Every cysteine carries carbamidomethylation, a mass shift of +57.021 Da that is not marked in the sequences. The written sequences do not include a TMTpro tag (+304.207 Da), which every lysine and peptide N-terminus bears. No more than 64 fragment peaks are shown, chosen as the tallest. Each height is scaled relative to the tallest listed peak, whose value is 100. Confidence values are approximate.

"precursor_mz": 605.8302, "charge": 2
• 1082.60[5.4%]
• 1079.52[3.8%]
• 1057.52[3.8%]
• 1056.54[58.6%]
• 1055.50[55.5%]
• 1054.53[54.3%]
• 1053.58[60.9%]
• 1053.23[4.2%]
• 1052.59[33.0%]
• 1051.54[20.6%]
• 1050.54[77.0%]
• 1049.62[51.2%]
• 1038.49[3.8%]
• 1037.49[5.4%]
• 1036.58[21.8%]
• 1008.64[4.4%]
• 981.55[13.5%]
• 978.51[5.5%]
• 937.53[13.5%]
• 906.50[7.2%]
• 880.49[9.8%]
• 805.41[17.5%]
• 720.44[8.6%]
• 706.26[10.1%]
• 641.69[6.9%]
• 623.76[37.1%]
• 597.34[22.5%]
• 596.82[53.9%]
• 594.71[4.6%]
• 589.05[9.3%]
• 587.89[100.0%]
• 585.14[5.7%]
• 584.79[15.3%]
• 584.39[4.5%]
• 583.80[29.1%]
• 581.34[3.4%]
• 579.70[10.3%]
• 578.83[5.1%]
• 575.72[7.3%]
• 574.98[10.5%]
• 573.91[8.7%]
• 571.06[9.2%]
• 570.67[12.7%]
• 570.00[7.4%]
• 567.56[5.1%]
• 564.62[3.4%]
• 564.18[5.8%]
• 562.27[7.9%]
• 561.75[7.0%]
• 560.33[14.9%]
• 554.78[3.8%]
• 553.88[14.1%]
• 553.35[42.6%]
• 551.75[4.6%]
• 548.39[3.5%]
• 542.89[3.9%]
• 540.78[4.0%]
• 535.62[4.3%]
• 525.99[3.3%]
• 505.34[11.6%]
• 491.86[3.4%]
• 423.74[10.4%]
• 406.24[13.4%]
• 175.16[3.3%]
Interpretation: TVTNCGVR, 0.98
Modified residues: only the fixed ones | Precursor error: -0.2 ppm | Intensity explained: 16% | Bond coverage: 6 of 7 | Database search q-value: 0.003 | From protein: ABC transporter (Iron.B12.siderophore.hemin), periplasmic substrate-binding component (KY5_3052c, A0A291Q8E2) | Location: 44-51 | Protein's organism: Streptomyces formicae | Termini: one end was not made by the enzyme
Peaks accounted for:
175.16	y1
406.24	b1
505.34	b2
596.82	prec-H2O²⁺
706.26	y6
720.44	b4
805.41	y7
880.49	b5
937.53	b6
1008.64	a7
1036.58	b7
1037.49	b7 isotope

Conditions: The sample material stems from Streptomyces formicae. Conditions of this sample: material: whole-cell biomass; medium: SFM agar; time: 5 days growth. Digestion was done with trypsin. Instrument = Orbitrap Eclipse; fragmentation = CID. Low-resolution MS/MS; allow 0.5 m/z on fragment masses.